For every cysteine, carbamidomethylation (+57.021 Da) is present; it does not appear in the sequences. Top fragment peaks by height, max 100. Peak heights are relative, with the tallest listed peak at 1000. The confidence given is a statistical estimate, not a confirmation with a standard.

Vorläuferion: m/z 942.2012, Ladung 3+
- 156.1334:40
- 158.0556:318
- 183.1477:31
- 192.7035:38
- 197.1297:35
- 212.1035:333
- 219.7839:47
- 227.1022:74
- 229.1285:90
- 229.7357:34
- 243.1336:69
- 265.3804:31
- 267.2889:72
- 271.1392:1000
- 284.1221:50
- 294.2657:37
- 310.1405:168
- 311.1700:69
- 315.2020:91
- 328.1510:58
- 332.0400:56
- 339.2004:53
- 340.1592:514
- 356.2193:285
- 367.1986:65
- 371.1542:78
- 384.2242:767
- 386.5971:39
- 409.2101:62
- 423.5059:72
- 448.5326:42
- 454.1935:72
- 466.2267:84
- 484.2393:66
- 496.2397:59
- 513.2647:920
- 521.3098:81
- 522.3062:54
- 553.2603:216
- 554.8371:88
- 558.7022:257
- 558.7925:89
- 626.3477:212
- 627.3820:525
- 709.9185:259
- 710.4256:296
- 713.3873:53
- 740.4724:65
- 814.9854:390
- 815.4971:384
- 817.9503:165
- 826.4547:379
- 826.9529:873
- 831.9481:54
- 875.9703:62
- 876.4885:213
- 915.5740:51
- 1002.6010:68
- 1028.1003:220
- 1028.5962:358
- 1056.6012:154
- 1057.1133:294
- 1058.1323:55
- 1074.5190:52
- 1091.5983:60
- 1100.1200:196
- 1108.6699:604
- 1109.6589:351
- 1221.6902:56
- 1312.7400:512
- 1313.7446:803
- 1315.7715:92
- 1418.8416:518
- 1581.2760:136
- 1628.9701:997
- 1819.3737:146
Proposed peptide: (+43.01)-NLLEISGPETVPLPNVPSIALPSKPAK
Probability correct: 99%
Modifications: carbamylation on the N-terminus | Chemical formula: C128H214N32O39 | Monoisotopic mass: 2823.5746 Da | Explained intensity: 58% | Backbone bonds with an ion: 13 of 26 | Protein's organism: Homo sapiens | Order not fixed by the main ion series: P8-V11, P12-L13, P14-V16, P17-A20, P22-K24, P25-K27
Assigned peaks: {"271.1392": "b2", "1628.9701": "y16", "513.2647": "b4", "384.2242": "b3", "1108.6699": "y11", "627.3820": "y6", "1418.8416": "y14", "814.9854": "y16^2", "1028.5962": "y20^2 13C", "212.1035": "int. PN", "158.0556": "b1", "710.4256": "y14^2 13C", "356.2193": "int. LLE", "709.9185": "y14^2", "1028.1003": "y20^2", "626.3477": "b5", "1100.1200": "y22^2", "310.1405": "int. PET-18", "1056.6012": "y21^2", "315.2020": "y3", "554.8371": "y11^2", "521.3098": "int. PLPNV", "371.1542": "int. SGPE", "227.1022": "int. PE", "311.1700": "int. PNV", "243.1336": "int. LE", "740.4724": "y7", "367.1986": "b3-17", "1091.5983": "y22-17^2", "496.2397": "b4-17", "328.1510": "int. PET", "713.3873": "b6", "284.1221": "int. GPE", "197.1297": "int. VP"}

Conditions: Species sampled: Homo sapiens. Sample details: strain: NB4; material: cells; medium: RPMI-1640; method: label-free nanoLC-MS/MS, Q Exactive, Top10 HCD. Digestion of the proteins employed trypsin. Dissociation method: HCD.